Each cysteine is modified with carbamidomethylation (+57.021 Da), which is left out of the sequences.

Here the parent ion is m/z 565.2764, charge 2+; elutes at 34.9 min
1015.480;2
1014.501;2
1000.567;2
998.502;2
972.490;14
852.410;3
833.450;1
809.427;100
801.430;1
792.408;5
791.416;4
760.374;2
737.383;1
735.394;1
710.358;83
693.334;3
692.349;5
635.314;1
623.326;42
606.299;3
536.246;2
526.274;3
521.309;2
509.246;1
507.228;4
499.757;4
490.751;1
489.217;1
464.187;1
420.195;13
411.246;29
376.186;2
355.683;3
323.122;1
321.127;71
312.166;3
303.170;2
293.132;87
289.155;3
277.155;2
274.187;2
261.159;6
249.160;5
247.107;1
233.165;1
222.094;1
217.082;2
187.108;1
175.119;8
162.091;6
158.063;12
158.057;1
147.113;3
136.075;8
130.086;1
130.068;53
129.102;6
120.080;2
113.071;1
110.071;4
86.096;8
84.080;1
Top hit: [Delta:H(2)C(2)]-MYVSPDHVR
Confidence in the match: 85%
Other candidates: anything else, probability 15%
PTMs: an acetaldehyde adduct on the N-terminus; Monoisotopic mass: 1128.5386 Da; Precursor error: -0.3 ppm; Explained intensity: 86%; Bonds covered: 8 of 8; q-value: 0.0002; Species: Prevotella intermedia; Precursor neutral mass: 1128.538 Da
Peak assignments: 110.07 is Imm-H, 130.07 is a1, 136.08 is Imm-Y, 158.06 is b1, 175.12 is y1, 187.11 is VS internal, 274.19 is y2, 293.13 is a2, 312.17 is y5(2+), 321.13 is b2, 355.68 is y6(2+), 411.25 is y3, 420.20 is b3, 489.22 is b4-H2O, 507.23 is b4, 509.25 is y4-NH3, 526.27 is y4, 606.30 is y5-NH3, 623.33 is y5, 692.35 is y6-H2O, 693.33 is y6-NH3, 710.36 is y6, 791.42 is y7-H2O, 809.43 is y7, 972.49 is y8

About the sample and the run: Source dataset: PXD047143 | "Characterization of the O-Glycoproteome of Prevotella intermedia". Sample organism: Prevotella intermedia ATCC 25611 = DSM 20706. Recorded for this sample: strain: ATCC 25611. Cleavage enzyme: trypsin. Acquisition was done on Orbitrap Fusion Lumos.